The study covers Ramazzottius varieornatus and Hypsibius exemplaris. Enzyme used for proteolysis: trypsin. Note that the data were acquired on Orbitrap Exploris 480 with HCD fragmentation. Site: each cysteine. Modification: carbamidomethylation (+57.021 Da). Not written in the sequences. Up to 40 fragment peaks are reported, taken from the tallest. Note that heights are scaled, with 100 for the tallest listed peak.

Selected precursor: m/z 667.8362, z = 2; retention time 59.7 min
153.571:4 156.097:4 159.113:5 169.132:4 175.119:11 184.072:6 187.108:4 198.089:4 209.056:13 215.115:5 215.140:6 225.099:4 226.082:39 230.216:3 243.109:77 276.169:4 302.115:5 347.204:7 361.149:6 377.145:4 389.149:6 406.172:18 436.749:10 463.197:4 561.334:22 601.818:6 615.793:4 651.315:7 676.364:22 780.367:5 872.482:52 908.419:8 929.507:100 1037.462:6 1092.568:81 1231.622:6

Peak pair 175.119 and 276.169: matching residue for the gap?
That is a gap of 101.050, so it matches threonine (T) (residue mass 101.048).

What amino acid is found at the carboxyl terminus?
Residue: arginine (R).

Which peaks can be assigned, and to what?
* 175.119 = y1
* 276.169 = y2
* 347.204 = y3
* 561.334 = y5
* 676.364 = y6
* 872.482 = y8
* 436.749 = y8(2+)
* 929.507 = y9
* 1092.568 = y10
* 243.109 = b2
* 406.172 = b3
* 463.197 = b4
* 601.818 = y11-18(2+)
* 225.099 = b2-18
* 226.082 = b2-17
* 389.149 = b3-17
* 215.115 = a2
* 215.140 = internal TL

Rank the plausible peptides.
NQYGPVDTLATR [99%]

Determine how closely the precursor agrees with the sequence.
Since the calculated m/z is 667.8386, the error works out to -3.6 ppm.